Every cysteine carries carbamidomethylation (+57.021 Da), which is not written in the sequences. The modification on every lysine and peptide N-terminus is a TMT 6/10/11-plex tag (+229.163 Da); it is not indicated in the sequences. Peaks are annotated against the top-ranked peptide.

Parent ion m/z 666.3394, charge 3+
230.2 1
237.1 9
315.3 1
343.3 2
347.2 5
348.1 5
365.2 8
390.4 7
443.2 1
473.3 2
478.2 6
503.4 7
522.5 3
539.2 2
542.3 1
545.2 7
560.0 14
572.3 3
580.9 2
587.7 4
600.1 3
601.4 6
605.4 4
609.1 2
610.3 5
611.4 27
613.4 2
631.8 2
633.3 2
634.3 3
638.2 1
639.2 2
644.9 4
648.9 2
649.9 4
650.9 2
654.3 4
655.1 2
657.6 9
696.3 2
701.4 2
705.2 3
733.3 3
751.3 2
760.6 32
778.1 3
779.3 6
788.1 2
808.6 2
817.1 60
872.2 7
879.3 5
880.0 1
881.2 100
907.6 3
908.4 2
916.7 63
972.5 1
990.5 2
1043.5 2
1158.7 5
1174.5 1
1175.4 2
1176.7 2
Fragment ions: y2 +AM[Oxidation] 237.1, y3 +Q 365.2, y4 +I 478.2, y8 879.3, b5 779.3, b5(2+) 390.4, b7(2+) +PE 503.4, b8(2+) +L 560.0, b9(2+) +T 610.3, b12(2+) +DGQ 760.6, b13(2+) +I 817.1, b14(2+) +Q 881.2, b15(2+) +A 916.7, y3-H2O 347.2, y3-NH3 348.1
Candidate: IHNANPELTDGQIQAM[Oxidation], 99%
Elemental formula: C81[13C]4H138N23[15N]O29S; Calculated mass: 1995.9887 Da; Backbone bonds with an ion: 8 of 15; Protein match: Acetyl-CoA carboxylase 1 (ACACA, Q13085); Termini: one end was not made by the enzyme; Stretches of unproven order: I1-N5, P6-E7, D10-Q12

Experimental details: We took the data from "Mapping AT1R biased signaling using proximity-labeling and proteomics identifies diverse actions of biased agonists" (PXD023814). Taxon: Homo sapiens. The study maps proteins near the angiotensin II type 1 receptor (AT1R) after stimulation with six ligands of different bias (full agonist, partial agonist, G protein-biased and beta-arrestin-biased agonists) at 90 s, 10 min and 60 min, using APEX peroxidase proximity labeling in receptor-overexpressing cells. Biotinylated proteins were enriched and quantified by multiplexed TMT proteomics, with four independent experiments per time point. Recorded for this sample: material: cells (streptavidin-enriched proximity-labeled proteins); genotype: doxycycline-inducible AT1R-APEX overexpression; extract: biotin-streptavidin enrichment; method: TMT multiplexed labeling, Orbitrap. Cleavage enzyme: trypsin. For these spectra the fragmentation method was CID. MS2 resolution: low (0.5 m/z tolerance).